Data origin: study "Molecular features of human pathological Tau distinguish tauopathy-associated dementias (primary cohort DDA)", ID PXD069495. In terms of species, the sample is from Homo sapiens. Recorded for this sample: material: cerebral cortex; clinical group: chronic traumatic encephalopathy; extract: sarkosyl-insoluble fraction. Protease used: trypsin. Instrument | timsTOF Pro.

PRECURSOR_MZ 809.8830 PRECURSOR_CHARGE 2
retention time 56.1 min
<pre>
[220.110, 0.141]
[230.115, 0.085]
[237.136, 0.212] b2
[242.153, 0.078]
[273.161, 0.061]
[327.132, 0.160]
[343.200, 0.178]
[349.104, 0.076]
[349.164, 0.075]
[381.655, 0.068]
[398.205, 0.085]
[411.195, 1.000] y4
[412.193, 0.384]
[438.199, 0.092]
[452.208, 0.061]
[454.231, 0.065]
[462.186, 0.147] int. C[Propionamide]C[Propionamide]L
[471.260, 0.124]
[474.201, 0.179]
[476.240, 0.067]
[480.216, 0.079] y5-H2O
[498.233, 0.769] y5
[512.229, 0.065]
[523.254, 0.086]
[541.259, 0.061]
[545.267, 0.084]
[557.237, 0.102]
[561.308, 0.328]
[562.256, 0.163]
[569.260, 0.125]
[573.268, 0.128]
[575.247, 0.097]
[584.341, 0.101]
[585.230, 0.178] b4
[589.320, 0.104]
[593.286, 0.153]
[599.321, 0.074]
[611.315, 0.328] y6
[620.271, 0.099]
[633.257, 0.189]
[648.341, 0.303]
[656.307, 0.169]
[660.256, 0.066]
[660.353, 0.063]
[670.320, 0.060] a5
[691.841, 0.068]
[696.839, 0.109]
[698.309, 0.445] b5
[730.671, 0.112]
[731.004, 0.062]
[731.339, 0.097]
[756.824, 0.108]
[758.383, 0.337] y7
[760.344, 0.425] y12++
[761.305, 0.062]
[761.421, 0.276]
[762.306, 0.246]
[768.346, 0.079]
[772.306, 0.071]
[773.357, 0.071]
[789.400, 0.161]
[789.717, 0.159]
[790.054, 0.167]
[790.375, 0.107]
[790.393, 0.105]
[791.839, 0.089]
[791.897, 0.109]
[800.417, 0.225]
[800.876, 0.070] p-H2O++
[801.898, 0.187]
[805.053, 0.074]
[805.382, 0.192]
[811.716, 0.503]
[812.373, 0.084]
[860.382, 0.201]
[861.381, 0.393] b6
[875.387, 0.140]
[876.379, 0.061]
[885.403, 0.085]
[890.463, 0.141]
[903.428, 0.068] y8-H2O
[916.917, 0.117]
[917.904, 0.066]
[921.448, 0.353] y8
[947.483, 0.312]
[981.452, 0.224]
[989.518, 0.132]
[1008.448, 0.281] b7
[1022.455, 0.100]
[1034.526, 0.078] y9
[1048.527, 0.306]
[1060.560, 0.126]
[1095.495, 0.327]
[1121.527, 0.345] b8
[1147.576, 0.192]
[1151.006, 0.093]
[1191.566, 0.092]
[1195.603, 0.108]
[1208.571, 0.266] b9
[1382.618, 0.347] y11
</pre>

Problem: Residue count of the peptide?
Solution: The peptide has 13 residues.

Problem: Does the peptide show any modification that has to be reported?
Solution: Yes, as follows: propionamide on C3 and propionamide on C4.

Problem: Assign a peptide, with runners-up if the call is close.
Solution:
1. VHC[Propionamide]C[Propionamide]LYFISPTGH, probability 99%